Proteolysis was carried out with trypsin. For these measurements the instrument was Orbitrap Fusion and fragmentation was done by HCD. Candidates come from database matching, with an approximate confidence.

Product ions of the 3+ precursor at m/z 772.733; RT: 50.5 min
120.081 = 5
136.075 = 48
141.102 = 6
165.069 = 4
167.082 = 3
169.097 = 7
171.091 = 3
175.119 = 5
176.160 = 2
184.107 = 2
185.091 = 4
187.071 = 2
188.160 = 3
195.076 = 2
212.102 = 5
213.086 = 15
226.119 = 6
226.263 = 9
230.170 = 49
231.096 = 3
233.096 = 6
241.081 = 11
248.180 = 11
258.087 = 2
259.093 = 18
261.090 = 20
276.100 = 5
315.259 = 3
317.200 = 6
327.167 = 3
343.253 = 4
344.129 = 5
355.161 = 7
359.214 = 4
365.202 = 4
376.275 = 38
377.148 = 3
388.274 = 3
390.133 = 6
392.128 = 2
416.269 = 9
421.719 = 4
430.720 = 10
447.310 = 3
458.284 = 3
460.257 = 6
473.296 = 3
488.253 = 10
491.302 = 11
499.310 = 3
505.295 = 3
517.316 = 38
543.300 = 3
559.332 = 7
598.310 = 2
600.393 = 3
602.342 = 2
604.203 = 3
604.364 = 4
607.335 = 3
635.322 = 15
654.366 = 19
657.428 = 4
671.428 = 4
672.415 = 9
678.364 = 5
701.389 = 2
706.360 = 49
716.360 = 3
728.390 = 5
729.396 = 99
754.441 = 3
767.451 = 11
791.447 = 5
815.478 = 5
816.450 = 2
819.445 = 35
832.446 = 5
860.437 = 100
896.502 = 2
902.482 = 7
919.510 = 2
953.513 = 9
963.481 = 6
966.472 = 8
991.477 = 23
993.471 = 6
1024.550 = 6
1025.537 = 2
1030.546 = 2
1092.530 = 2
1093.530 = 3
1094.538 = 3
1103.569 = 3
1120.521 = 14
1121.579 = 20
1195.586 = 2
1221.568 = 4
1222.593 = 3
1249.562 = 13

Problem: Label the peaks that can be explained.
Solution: immonium F = 120.081 | immonium Y = 136.075 | int. PAG = 226.119 | whole tag = 230.170 | int. QTP = 327.167 | int. PAGE = 355.161 | b1 = 359.214 | y1 = 376.275 | int. M(ox)QT = 377.148 | a2 = 460.257 | y2-H2O = 473.296 | b2 = 488.253 | y2 = 491.302 | b3 = 635.322 | y3 = 654.366 | a4 = 678.364 | b4 = 706.360 | y4 = 767.451 | a5 = 791.447 | b5 = 819.445 | b6-CH4SO = 902.482 | y6 = 953.513 | b6 = 966.472 | y7 = 1024.550 | b7-CH4SO = 1030.546 | b7 = 1094.538 | b8 = 1195.586

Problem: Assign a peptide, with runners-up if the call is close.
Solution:
  (tmt)-EEFAIM(ox)QTPAGELYDK(tmt) | near certain

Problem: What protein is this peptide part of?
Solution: Stalled ribosome sensor GCN1 (GCN1, Q92616), residues 761 to 776.

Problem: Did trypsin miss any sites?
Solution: No.

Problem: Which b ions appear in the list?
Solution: b1, b2, b3, b4, b5, b6, b7 and b8.

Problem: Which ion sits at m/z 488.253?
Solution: The annotation at m/z 488.253 is b2, which stands for the first 2 residues (EE), charge 1+.